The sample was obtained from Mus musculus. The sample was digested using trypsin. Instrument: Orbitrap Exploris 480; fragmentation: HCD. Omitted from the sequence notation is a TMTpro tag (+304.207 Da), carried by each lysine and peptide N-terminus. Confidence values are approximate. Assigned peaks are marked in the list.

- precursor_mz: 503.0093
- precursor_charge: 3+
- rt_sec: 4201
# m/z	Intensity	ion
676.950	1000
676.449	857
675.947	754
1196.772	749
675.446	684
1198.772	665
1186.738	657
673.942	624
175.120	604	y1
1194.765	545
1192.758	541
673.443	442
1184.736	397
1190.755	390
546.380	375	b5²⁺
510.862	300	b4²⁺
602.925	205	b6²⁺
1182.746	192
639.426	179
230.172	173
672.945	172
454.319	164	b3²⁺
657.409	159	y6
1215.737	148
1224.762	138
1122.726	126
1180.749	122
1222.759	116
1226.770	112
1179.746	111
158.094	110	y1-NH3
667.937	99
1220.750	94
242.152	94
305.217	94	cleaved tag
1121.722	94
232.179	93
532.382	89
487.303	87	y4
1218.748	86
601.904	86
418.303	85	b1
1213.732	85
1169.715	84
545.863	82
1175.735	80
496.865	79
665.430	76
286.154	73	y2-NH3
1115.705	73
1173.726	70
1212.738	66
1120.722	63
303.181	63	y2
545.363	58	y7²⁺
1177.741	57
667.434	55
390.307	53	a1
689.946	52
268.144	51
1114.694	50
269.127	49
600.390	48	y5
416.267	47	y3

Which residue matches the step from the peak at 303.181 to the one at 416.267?
Difference 113.086, in line with leucine or isoleucine (L/I) (residue mass 113.084).

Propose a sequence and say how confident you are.
LKGLALQR
Certainty: 0.99

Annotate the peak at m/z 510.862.
The identity of the m/z 510.862 peak is b4²⁺: the first 4 residues (LKGL), charge 2+.